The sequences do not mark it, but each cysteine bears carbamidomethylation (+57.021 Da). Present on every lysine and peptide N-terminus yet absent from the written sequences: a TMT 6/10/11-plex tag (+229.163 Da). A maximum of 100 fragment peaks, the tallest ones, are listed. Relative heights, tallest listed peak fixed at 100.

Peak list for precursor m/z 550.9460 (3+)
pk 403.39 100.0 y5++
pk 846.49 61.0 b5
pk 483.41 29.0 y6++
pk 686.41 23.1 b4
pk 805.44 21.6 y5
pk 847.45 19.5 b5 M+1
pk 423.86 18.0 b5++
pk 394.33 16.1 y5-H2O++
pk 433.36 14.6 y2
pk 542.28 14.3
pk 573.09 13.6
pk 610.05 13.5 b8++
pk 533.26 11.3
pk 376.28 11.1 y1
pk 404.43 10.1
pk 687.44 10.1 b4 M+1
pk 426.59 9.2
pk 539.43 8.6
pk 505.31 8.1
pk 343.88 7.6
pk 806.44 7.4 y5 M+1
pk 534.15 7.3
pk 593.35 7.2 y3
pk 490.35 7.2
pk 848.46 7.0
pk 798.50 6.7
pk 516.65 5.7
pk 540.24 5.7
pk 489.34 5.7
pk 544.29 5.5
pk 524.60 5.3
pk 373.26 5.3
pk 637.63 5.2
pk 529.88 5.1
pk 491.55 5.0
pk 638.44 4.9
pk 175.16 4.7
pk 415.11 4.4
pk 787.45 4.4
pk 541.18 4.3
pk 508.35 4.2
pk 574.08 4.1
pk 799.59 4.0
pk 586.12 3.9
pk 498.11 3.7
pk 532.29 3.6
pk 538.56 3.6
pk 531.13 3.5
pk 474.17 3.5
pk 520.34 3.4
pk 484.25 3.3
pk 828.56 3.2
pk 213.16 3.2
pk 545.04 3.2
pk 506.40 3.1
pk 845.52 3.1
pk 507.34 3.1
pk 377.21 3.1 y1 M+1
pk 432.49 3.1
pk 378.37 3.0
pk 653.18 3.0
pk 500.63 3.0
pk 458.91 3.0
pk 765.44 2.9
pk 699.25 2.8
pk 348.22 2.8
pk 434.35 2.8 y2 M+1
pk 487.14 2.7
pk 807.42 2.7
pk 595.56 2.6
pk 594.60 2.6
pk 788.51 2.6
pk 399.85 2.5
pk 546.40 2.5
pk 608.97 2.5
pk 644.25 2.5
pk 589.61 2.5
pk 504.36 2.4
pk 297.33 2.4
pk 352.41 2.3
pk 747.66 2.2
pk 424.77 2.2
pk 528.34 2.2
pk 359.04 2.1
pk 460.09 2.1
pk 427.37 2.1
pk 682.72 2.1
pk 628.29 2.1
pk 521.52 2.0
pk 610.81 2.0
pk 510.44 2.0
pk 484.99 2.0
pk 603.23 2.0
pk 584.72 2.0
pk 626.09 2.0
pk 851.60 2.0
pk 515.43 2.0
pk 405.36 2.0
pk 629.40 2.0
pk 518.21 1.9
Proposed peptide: DDILCPDCGK
Posterior probability: 0.99
Calculated monoisotopic mass: 1649.8159 Da
Mass error: +0.2 ppm
Bond coverage: 5 of 9
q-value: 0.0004
Source protein: Four and a half LIM domains protein 2 (FHL2, Q14192)
Residues: 268-277
Species: Homo sapiens
Residues the ladder does not order: D1-L4, P6-D7

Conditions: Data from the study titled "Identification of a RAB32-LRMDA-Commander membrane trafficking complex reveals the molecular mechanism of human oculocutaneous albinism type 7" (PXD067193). Taxonomy: Homo sapiens. Proteins were subjected to digestion with trypsin. Fragmentation type: CID. The fragment scans are low resolution (about ±0.5 m/z).